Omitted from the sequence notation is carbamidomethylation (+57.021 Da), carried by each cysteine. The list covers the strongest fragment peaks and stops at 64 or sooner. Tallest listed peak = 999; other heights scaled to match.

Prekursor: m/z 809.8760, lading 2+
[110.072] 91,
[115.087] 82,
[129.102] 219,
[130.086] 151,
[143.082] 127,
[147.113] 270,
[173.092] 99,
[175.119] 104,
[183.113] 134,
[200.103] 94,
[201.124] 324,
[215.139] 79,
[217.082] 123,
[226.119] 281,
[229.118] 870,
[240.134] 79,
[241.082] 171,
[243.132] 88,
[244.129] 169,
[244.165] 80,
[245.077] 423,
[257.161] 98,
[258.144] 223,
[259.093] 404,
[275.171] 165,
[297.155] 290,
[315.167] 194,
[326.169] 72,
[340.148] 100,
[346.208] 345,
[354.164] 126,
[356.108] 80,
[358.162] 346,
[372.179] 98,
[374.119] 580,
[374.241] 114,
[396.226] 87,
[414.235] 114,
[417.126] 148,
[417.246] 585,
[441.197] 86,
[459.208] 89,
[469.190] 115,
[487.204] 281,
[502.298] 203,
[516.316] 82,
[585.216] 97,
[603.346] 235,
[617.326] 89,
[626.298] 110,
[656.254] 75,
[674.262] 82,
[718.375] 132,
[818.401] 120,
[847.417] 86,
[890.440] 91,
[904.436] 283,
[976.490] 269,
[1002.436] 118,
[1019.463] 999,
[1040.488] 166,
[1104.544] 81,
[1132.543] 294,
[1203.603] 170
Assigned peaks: 115.09 int AA-CO | 129.10 y1-H2O | 130.09 y1-NH3 | 143.08 int AA | 147.11 y1 | 200.10 int AQ | 201.12 a2 | 215.14 int EL-CO | 217.08 int DE-CO | 229.12 b2 | 241.08 int EE-H2O | 243.13 int EL | 245.08 int DE | 257.16 y2-H2O | 258.14 y2-NH3 | 259.09 int EE | 275.17 y2 | 340.15 b3-H2O | 346.21 y3 | 354.16 int EEL-H2O | 356.11 int DEE-H2O | 358.16 b3 | 372.18 int EEL | 374.12 int DEE | 417.13 int N(deam)GED | 417.25 y4 | 459.21 a4 | 469.19 b4-H2O | 487.20 b4 | 516.32 y5 | 603.35 y6 | 718.38 y7 | 847.42 y8 | 904.44 y9 | 1002.44 y10-NH3 | 1019.46 y10 | 1132.54 y11
Ranked matches:
1. LDEELN(deam)GEDSVAAQK	99%
PTMs: deamidation on N6 | Intensity explained: 72% | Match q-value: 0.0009 | Protein: Mitochondrial translation release factor in rescue (LOC118266884, A0A9R0D0Y8) | Organism: Spodoptera frugiperda | Residues whose order the peaks leave open: L1-D2

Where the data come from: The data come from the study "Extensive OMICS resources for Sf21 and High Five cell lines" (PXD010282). The study's record names Spodoptera frugiperda and Trichoplusia ni. Sample details: strain: Sf21; material: cells; extract: tryptic peptides, high pH reversed-phase prefractionated; method: MaxQuant Andromeda peak list, HCD FTMS. The protease used was trypsin. Peaks come from MaxQuant's processed lists, in which most multiply charged fragments are given as 1+.